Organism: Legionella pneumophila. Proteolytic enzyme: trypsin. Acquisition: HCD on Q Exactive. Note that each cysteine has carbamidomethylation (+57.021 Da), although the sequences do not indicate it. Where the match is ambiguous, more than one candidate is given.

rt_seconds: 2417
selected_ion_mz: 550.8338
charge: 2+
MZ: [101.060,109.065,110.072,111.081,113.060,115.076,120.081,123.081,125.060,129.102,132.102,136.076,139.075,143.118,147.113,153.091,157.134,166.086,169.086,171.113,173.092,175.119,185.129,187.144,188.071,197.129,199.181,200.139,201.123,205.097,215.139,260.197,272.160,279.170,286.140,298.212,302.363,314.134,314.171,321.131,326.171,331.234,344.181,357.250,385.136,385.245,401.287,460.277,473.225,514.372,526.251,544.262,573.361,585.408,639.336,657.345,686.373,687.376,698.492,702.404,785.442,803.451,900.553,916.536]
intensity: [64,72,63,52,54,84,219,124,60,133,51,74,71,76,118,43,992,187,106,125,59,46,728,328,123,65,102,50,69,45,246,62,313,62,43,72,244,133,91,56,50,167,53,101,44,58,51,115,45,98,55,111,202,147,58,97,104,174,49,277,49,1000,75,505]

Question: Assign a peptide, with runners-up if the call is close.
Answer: ALITELEALK
Chance of being right: 0.99
Close rivals: none

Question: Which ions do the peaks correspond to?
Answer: 129.102 [y1-H2O]; 147.113 [y1]; 157.134 [a2]; 185.129 [b2]; 187.144 [internal IT-CO]; 197.129 [internal IT-H2O]; 215.139 [internal IT]; 260.197 [y2]; 298.212 [b3]; 314.171 [internal LEA]; 326.171 [internal ITE-H2O]; 331.234 [y3]; 344.181 [internal ITE]; 460.277 [y4]; 473.225 [internal TELE]; 573.361 [y5]; 702.404 [y6]; 785.442 [y7-H2O]; 803.451 [y7]; 916.536 [y8]

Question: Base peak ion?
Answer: The peak at m/z 803.451 is assigned to y7, which represents the last 7 residues (TELEALK), charge 1+.